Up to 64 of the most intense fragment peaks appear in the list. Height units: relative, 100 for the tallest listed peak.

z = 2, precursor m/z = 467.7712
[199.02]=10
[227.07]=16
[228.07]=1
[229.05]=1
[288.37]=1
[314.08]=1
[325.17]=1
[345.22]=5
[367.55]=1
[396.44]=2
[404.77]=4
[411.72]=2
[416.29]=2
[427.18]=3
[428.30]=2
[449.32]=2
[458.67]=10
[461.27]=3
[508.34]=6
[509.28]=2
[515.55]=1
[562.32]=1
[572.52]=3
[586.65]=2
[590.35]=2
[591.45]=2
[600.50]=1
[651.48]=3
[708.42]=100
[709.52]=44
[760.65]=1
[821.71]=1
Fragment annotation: y3+ (345.22), y4+ (508.34), y5+ (651.48), y6+ (708.42), b2+ (227.07), b4+ (427.18), b5-H2O+ (572.52), a2+ (199.02), precursor-H2O++ (458.67), y4+ isotope (509.28), y6+ isotope (709.52)
Putative peptide: LIGE[Methyl]YGLR
ID confidence: 0.90
Theoretical neutral mass: 933.5284 Da
Explained intensity: 85%
Backbone bonds with an ion: 4 of 7
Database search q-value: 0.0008
Protein match: Small ribosomal subunit protein uS4 (RPS9, P46781)
Location: 31-38
Taxon: Homo sapiens
Observed mass: 933.528 Da
Order not shown by the fragments: G6-R8

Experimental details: Taxonomy: Homo sapiens. Digestion enzyme: trypsin. Fragment tolerance: 0.5 m/z.